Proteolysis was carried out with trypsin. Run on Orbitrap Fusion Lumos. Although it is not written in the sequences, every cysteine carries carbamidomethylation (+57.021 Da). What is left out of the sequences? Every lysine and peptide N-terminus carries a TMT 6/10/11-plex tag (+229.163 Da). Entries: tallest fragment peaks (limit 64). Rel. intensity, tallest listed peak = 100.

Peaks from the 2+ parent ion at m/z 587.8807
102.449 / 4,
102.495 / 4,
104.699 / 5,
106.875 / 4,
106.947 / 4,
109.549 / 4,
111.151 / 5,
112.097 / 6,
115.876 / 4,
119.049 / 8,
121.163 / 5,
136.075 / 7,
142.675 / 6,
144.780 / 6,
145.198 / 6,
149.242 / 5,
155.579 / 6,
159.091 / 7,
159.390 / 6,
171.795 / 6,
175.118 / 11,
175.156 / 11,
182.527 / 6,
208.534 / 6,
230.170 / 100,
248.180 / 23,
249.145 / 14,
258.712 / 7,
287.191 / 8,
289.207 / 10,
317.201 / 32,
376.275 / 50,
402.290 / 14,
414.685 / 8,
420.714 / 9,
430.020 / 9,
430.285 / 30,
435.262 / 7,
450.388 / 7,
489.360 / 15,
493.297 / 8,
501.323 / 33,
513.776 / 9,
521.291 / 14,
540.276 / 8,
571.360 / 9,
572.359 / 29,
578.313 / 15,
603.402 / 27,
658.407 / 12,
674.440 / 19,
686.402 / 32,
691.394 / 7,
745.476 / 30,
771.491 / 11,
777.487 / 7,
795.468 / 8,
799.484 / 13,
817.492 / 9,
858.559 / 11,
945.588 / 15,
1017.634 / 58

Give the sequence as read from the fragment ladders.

The precursor ion (m/z 587.8807, charge 2+) has a neutral mass of 1173.747 Da.

y-ion ladder, read starting at the C-terminus, from H2O plus a proton (19.018):
y1 376.275: +357.257 = K(+229.16)
y2 489.360: +113.085 = L/I
y3 603.402: +114.042 = N
y4 674.440: +71.038 = A
y5 745.476: +71.036 = A
y6 858.559: +113.083 = L/I
Gap from the last y ion to MH+: 316.20 = S with the terminal +229.16

Series: b; read from: N-terminus; start: a proton (1.007):
b1 317.201: +316.194 = S with the terminal +229.16
b2 430.285: +113.084 = L/I
b3 501.323: +71.038 = A
b4 572.359: +71.036 = A
b5 686.402: +114.043 = N
b6 799.484: +113.082 = L/I
Last b ion to MH+ minus water: 357.26 = K(+229.16)

Result: SLAANLK, 1173.749 Da (calculated). Caveat: nothing in these steps tells L from I.

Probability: 99%
Fragment annotation: [(230.170, "cleaved tag"), (289.207, "a1"), (317.201, "b1"), (376.275, "y1"), (402.290, "a2"), (430.285, "b2"), (489.360, "y2"), (501.323, "b3"), (572.359, "b4"), (603.402, "y3"), (658.407, "a5"), (674.440, "y4"), (686.402, "b5"), (745.476, "y5"), (771.491, "a6"), (799.484, "b6"), (858.559, "y6")]